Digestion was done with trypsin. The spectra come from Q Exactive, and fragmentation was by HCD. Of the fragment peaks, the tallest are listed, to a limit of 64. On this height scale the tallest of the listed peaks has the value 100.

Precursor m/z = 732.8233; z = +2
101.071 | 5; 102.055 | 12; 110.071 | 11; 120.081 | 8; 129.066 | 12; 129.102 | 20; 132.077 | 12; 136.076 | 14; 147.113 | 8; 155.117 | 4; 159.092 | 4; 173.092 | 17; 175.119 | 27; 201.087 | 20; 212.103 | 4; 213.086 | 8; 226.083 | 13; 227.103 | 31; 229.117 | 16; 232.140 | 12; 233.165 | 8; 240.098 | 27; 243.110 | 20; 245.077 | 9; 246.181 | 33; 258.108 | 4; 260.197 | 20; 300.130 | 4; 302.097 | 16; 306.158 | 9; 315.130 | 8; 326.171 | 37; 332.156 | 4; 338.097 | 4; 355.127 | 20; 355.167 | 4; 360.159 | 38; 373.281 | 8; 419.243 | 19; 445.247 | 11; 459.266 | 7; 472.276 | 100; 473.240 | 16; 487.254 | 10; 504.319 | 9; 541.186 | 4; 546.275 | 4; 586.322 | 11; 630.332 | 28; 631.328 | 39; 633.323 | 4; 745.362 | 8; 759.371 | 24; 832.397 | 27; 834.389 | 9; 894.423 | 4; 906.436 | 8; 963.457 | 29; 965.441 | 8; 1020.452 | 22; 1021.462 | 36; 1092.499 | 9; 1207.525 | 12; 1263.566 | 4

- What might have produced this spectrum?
  EQDEGFEGNNLGR
How sure: high

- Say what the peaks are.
    963.457 y9
  630.332 y6
  240.098 b2-H2O
  175.119 y1
  759.371 y7
  355.127 b3-H2O
  302.097 DEG internal
  1207.525 y11
  102.055 a1
  232.140 y2
  1092.499 y10
  906.436 y8
  120.081 imm(F)
  459.266 y4
  101.071 imm(Q)
  541.186 b5-H2O
  258.108 b2
Probable second peptide in the scan: AENQGMSNPDIMR/2 at m/z 731.82, with b2 201.087, y2 306.158, b3 315.130, y3 419.243, y6 745.362, y7 832.397, y9 1020.452